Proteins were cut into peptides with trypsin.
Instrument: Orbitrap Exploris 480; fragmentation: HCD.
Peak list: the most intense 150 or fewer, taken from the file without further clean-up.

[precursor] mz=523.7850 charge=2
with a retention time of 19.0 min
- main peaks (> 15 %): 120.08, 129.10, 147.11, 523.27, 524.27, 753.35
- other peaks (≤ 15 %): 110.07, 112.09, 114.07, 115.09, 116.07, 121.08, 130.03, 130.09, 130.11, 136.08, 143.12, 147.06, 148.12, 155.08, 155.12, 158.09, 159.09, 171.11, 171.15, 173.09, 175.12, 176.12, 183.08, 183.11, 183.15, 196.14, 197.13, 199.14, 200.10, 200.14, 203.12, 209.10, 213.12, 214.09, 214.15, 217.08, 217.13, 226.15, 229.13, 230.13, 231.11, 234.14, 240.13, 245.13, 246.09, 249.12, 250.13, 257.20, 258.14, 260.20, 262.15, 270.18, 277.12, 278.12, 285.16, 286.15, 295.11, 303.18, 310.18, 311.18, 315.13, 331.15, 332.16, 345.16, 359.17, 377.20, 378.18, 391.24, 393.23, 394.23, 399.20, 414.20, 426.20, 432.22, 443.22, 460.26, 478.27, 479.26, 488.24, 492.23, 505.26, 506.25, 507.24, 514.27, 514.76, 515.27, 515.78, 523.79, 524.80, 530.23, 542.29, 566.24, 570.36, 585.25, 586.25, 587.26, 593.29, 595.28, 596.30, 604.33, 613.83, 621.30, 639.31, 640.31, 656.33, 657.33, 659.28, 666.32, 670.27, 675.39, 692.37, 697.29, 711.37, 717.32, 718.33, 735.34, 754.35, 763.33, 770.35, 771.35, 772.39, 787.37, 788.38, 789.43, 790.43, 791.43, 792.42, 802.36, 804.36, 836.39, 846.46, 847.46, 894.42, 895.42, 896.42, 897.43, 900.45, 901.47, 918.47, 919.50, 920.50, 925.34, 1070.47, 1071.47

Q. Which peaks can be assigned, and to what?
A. 147.11 is y1; 260.20 is y2; 391.24 is y3; 675.39 is y6; 789.43 is y7; 918.47 is y8; 258.14 is b2; 443.22 is b4; 542.29 is b5; 656.33 is b6; 787.37 is b7; 900.45 is b8; 129.10 is y1-H2O; 130.09 is y1-NH3; 240.13 is b2-H2O; 426.20 is b4-NH3; 639.31 is b6-NH3; 770.35 is b7-NH3; 515.27 is prec-NH3 2+; 523.79 is prec 2+; 285.16 is int. NAV; 315.13 is int. ENA; 345.16 is int. VNM; 399.20 is int. NAVN; 130.11 is y1-H2O iso1; 148.12 is y1 iso1; 515.78 is prec-NH3 2+ iso1; 640.31 is b6-NH3 iso1; 657.33 is b6 iso1; 771.35 is b7-NH3 iso1; 788.38 is b7 iso1; 790.43 is y7 iso1

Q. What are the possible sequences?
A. KENAVNMIK - 99%
Looks chimeric with: KKVVDPFSK (2+), giving 234.14 is y2; 257.20 is b2; 478.27 is y4; 570.36 is b5; 593.29 is y5; 791.43 is y7